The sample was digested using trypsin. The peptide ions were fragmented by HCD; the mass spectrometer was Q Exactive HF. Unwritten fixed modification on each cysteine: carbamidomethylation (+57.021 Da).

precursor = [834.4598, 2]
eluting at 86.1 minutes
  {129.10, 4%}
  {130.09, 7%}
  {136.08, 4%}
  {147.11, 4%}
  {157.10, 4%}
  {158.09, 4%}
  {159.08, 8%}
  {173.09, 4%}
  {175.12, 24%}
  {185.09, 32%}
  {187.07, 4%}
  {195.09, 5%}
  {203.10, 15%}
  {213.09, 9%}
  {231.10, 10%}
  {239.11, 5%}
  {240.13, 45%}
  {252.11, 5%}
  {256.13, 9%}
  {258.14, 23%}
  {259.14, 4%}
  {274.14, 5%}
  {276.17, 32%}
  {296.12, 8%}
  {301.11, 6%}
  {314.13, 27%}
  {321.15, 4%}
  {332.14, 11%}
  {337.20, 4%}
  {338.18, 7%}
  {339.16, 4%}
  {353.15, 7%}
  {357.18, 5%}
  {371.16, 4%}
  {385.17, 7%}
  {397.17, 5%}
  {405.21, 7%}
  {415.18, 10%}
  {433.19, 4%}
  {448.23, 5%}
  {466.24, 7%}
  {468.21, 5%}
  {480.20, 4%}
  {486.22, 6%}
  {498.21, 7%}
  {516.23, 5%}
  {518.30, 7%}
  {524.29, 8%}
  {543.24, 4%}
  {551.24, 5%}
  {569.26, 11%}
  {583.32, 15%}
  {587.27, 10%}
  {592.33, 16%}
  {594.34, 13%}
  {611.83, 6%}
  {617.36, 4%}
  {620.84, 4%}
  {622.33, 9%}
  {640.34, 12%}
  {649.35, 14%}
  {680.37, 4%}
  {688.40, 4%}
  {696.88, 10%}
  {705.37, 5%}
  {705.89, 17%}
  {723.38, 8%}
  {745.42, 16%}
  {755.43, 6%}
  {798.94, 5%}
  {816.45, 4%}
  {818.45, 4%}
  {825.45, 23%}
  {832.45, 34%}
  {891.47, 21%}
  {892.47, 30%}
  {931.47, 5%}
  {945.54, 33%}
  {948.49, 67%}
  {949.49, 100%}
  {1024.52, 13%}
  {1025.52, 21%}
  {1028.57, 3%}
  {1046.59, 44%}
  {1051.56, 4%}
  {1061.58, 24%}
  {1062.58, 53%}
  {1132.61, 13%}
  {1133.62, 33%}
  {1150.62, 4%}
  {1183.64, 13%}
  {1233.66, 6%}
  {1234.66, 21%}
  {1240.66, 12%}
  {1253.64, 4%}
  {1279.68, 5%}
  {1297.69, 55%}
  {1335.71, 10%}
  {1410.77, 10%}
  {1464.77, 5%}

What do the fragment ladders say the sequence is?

Since the precursor at m/z 834.4598 has charge 2+, its neutral mass is 1666.905 Da.

y series from the C-terminal end, starting value H2O + H+ (19.018):
y1 175.12: +156.10 = R
y2 276.17: +101.05 = T
y3 405.21: +129.04 = E
y4 518.30: +113.09 = L/I
y5 617.36: +99.06 = V
y6 688.40: +71.04 = A
y7 745.42: +57.02 = G
y8 832.45: +87.03 = S
y9 945.54: +113.09 = L/I
y10 1046.59: +101.05 = T
y11 1183.64: +137.05 = H
y12 1240.66: +57.02 = G
y13 1297.69: +57.03 = G
y14 1410.77: +113.08 = L/I
Whole peptide (MH+) minus the last y ion: 257.14 = a gap that could be E + K, or R + T

b-ion ladder, read starting at the N-terminus, from a single proton (1.007):
b2 159.08: +158.07 = a gap that could be A + S, or G + T
b3 258.14: +99.06 = V
b? 622.33: +364.19 = unidentified residues
b? 723.38: +101.05 = T
b? 1051.56: +328.18 = unidentified residues
b? 1150.62: +99.06 = V

From these steps alone: [gap 158.07]VLGGHTLSGAVLETR. L stands for leucine or isoleucine, which have the same mass.

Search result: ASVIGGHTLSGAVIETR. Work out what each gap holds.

158.07: AS, 158.069 by calculation
Its calculated mass is 1666.900 Da, and the precursor gives 1666.905.

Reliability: almost certain, 99%
Labelled peaks: y1-17 (158.09); b2 (159.08); y1 (175.12); internal-GH (195.09); internal-ET-18 (213.09); internal-ET (231.10); internal-HT (239.11); b3-18 (240.13); internal-GGH (252.11); b3 (258.14); y2-17 (259.14); y2 (276.17); y3 (405.21); y4 (518.30); y11-18^2 (583.32); y11^2 (592.33); a7 (594.34); y12-18^2 (611.83); y5 (617.36); y12^2 (620.84); b7 (622.33); y13-18^2 (640.34); y13^2 (649.35); y6 (688.40); b15^2 (696.88); b8-18 (705.37); y14^2 (705.89); b8 (723.38); y7 (745.42); y15^2 (755.43); y16^2 (798.94); b9-18 (818.45); precursor-18^2 (825.45); y8 (832.45); y9 (945.54); y10-18 (1028.57); y10 (1046.59); b12 (1051.56); b13-18 (1132.61); b13 (1150.62); y11 (1183.64); y12 (1240.66); y13-18 (1279.68); y13 (1297.69); y14 (1410.77)
Apparently also in the isolation window: TTETTALGGPGGVSVYR (2+), giving b2 (203.10); y2 (338.18); b4 (433.19); y9 (891.47); y10 (948.49); y11 (1061.58); y13 (1233.66)